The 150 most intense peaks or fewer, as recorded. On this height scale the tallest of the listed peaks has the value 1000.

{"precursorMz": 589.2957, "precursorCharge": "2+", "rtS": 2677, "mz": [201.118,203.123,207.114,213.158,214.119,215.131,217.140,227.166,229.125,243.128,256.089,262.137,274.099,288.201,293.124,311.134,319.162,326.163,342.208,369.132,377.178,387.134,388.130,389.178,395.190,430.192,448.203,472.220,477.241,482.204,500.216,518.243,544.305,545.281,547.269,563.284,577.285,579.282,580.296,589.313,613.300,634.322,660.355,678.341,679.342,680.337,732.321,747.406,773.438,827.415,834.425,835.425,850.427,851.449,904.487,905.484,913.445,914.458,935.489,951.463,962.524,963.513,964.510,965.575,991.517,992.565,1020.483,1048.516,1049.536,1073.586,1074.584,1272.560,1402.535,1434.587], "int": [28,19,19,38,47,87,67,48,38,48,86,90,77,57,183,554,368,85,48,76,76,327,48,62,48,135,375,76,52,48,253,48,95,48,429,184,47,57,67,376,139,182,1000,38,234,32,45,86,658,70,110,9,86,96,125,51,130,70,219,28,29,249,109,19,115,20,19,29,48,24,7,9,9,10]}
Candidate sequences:
- EGSMLLVEGDK [confident]
Modifications: none | Intensity explained: 48% | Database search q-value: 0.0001 | Observed mass: 1176.577 Da
Interpreted peaks:
* 262.137 = y2
* 319.162 = y3
* 448.203 = y4
* 547.269 = y5
* 660.355 = y6
* 773.438 = y7
* 904.487 = y8
* 991.517 = y9
* 1048.516 = y10
* 274.099 = b3
* 430.192 = y4-H2O
* 256.089 = b3-H2O
* 387.134 = b4-H2O
* 500.216 = b5-H2O
* 613.300 = b6-H2O
* 580.296 = prec-H2O²⁺
* 213.158 = internal LV
* 905.484 = y8 13C

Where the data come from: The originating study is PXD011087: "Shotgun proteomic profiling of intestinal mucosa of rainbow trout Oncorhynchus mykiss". Sample organism: Oncorhynchus mykiss. Sample details: material: posterior intestinal mucosa; treatment: mock exposure (sterile tryptic soya broth); time: 3 days post exposure; extract: FASP tryptic digest. Proteins were digested with trypsin. Instrument: TripleTOF 5600.